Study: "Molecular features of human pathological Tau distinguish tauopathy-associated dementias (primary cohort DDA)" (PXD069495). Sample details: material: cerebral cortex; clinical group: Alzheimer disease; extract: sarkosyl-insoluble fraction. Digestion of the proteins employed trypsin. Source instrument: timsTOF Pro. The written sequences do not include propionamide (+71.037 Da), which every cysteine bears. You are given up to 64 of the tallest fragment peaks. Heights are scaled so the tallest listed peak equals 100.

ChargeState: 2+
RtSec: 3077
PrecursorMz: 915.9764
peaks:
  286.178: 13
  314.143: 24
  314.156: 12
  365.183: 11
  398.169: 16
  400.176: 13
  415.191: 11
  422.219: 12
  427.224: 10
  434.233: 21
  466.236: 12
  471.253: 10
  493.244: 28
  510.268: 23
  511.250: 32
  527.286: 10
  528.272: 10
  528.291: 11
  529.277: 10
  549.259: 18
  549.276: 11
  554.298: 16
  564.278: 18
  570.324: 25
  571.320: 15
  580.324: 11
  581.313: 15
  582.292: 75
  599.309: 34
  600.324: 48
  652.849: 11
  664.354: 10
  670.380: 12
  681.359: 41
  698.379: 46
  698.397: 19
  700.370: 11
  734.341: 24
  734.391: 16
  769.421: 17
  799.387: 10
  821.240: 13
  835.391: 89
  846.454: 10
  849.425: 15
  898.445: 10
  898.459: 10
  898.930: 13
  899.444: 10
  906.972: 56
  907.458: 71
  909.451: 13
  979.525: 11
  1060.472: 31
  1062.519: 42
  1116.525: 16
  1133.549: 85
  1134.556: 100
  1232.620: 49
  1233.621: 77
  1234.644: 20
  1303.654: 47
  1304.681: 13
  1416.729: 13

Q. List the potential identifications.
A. QNATLAVANITNADSATR - 99%

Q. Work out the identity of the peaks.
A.
m/z 434.233: y4
m/z 549.259: y5
m/z 734.341: y7
m/z 835.391: y8
m/z 1062.519: y10
m/z 1133.549: y11
m/z 1232.620: y12
m/z 1303.654: y13
m/z 1416.729: y14
m/z 314.143: b3
m/z 415.191: b4
m/z 528.272: b5
m/z 599.309: b6
m/z 698.379: b7
m/z 769.421: b8
m/z 466.236: y9-NH3++
m/z 1116.525: y11-NH3
m/z 700.370: y14-NH3++
m/z 398.169: b4-NH3
m/z 510.268: b5-H2O
m/z 511.250: b5-NH3
m/z 581.313: b6-H2O
m/z 582.292: b6-NH3
m/z 681.359: b7-NH3
m/z 979.525: b10-NH3
m/z 571.320: a6
m/z 670.380: a7
m/z 906.972: p-H2O++
m/z 907.458: p-NH3++
m/z 1134.556: y11 M+1

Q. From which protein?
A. Stomatin (STOM, P27105), residues 127 to 144.